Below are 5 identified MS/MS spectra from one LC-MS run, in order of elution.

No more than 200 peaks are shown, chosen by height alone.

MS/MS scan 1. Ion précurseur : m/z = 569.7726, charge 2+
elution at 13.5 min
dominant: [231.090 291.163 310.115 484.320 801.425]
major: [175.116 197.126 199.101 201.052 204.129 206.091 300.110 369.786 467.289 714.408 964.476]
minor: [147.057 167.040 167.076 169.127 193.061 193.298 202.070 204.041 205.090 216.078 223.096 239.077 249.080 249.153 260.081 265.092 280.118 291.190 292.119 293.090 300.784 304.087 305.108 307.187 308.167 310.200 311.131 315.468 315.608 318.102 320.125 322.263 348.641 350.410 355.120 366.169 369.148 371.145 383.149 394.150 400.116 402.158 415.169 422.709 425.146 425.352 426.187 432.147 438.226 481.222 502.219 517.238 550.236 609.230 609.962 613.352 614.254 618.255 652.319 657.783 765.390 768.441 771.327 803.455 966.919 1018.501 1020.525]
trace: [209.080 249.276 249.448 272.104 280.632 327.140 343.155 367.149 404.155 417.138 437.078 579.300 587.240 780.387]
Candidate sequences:
#1 C[+71.0371]YSTEPVLR: 0.90
From protein: Vitellogenin-2 (VTG2, P02845)
Precursor neutral mass: 1137.531 Da
Marked peaks: 484.320 is y4, 310.115 is a2, 801.425 is y7, 467.289 is y4-NH3, 964.476 is b8, 175.116 is y1, 714.408 is y6, 147.057 is a1, 425.146 is b3, 613.352 is y5, 307.187 is y5++

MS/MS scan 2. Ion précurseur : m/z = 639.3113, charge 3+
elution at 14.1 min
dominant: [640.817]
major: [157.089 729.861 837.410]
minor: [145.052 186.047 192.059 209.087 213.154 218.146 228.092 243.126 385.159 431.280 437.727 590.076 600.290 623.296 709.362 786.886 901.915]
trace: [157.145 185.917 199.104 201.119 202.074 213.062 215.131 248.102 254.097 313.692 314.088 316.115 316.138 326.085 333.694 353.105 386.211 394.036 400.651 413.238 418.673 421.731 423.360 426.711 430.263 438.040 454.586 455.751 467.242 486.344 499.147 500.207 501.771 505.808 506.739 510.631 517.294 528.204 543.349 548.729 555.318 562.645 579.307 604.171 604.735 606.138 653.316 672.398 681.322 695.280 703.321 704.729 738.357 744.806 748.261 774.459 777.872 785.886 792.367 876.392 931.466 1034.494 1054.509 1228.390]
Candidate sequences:
#1 IETNPC[+71.0371]REETEIVVGR: 0.90
From protein: Vitellogenin-2 (VTG2, P02845)
Precursor neutral mass: 1914.912 Da
Marked peaks: 729.861 is y12++, 837.410 is y14++, 243.126 is b2, 901.915 is y15++, 786.886 is y13++, 215.131 is a2, 543.349 is y5, 777.872 is y13-H2O++, 672.398 is y6, 430.263 is y4, 413.238 is y4-NH3, 681.322 is y11++

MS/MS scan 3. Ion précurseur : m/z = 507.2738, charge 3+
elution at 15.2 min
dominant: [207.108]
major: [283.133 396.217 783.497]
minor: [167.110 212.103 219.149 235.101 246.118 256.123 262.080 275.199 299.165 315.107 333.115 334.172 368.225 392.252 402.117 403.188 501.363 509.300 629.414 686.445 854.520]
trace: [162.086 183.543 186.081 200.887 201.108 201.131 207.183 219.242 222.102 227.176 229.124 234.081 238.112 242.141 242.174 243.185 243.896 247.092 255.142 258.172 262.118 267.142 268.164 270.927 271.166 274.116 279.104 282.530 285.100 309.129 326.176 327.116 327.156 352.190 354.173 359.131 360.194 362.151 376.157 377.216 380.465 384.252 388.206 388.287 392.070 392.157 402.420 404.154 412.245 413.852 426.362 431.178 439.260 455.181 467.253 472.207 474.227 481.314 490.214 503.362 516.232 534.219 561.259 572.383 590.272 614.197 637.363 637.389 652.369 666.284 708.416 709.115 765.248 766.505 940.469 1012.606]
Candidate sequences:
#1 SFVC[+71.0371]SAAPGGALLKK: 0.90
Precursor neutral mass: 1518.800 Da
Marked peaks: 207.108 is a2, 283.133 is internal APGG, 783.497 is y8, 396.217 is y12+++, 686.445 is y7, 392.252 is y8++, 235.101 is b2, 315.107 is internal C[+71.0371]SA-H2O, 333.115 is internal C[+71.0371]SA, 509.300 is internal PGGALL, 275.199 is y2, 212.103 is internal PGG, 299.165 is internal GGAL, 334.172 is b3, 629.414 is y6, 501.363 is y4, 262.080 is internal C[+71.0371]S, 854.520 is y9, 388.287 is y3, 490.214 is b4-H2O, 274.116 is internal VC[+71.0371], 1012.606 is y11, 186.081 is internal GGA, 227.176 is internal LL, 572.383 is y5, 666.284 is b6, 404.154 is internal C[+71.0371]SAA, 327.156 is internal SAAP, 258.172 is y2-NH3

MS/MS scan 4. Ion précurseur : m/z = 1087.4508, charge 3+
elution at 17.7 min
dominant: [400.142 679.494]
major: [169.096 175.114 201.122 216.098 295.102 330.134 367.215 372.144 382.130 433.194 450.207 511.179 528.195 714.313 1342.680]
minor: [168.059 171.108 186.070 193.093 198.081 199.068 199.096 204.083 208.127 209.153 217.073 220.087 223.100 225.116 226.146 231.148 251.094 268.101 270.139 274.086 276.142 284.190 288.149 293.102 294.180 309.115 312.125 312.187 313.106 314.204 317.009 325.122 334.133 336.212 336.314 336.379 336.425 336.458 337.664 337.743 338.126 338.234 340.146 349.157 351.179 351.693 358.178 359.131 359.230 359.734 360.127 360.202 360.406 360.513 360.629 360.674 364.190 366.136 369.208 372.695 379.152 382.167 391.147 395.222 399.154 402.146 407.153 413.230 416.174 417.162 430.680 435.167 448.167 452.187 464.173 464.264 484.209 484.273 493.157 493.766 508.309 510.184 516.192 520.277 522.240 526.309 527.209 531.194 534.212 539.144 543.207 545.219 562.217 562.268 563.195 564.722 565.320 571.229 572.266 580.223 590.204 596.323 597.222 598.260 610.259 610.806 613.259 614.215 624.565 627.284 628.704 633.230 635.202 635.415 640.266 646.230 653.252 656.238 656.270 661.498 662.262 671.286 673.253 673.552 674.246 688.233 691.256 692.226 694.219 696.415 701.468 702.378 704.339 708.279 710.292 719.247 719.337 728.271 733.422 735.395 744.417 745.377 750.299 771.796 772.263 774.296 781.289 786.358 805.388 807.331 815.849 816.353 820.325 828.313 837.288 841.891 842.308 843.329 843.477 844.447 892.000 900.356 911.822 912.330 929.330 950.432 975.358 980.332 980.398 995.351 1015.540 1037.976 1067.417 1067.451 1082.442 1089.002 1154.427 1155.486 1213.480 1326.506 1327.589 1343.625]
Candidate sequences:
#1 QSNSQYMASSYLSLSASDWSSHETYTC[+71.0371]R: 0.90
Precursor neutral mass: 3259.331 Da
Marked peaks: 400.142 is b4-NH3, 216.098 is b2, 330.134 is b3, 528.195 is b5-NH3, 450.207 is y3, 175.114 is y1, 714.313 is y5, 366.136 is internal YMA, 417.162 is b4, 312.125 is b3-H2O, 199.068 is b2-NH3, 510.184 is internal SQYM, 980.398 is y7, 338.126 is internal SSY, 1067.417 is y8, 349.157 is y2, 313.106 is b3-NH3, 527.209 is b5-H2O, 662.262 is y10-NH3++, 399.154 is b4-H2O, 842.308 is y14-NH3++, 843.329 is y6, 691.256 is b6-NH3, 613.259 is y4, 807.331 is y13++, 771.796 is y12++, 270.139 is internal SLS-H2O, 708.279 is b6, 545.219 is b5, 288.149 is internal SLS, 379.152 is internal SQY, 198.081 is b2-H2O, 534.212 is y8++, 314.204 is internal LSL, 728.271 is y11++

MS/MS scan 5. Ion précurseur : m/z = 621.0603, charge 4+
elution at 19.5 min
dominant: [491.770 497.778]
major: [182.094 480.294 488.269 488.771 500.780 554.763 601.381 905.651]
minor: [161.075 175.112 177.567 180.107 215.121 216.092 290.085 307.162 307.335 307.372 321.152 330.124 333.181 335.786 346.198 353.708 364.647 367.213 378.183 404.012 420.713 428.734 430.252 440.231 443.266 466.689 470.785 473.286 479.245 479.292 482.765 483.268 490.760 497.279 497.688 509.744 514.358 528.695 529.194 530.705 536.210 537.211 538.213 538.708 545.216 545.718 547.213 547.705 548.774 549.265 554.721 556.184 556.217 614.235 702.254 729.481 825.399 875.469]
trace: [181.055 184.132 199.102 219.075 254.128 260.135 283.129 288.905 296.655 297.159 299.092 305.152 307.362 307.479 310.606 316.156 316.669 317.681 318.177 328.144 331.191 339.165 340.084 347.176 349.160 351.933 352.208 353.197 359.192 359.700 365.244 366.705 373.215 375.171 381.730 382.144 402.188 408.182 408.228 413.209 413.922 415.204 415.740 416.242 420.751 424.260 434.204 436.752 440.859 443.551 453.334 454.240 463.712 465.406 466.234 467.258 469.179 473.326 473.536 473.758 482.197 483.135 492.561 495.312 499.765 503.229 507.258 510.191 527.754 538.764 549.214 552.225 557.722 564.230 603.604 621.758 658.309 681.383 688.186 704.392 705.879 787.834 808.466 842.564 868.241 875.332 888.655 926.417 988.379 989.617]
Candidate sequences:
#1 TNC[+71.0371]DLLHDHGEADFLKSILIR: 0.90
From protein: Albumin (ALB, P19121)
Precursor neutral mass: 2480.212 Da
Marked peaks: 601.381 is y5, 729.481 is y6, 547.213 is b14+++, 216.092 is b2, 514.358 is y4, 175.112 is y1, 365.244 is y6++, 681.383 is y12++, 989.617 is y8, 842.564 is y7, 552.225 is b9-NH3++, 495.312 is y8++

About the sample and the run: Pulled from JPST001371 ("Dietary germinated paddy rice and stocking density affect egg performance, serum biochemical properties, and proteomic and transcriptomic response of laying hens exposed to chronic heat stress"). Species sampled: Gallus gallus. Sample details: strain: Hy-line Brown; material: serum; heat stress: chronic cyclic 27-35 °C; method: nanoLC-MS/MS Q-TOF positive mode. Protease used: trypsin.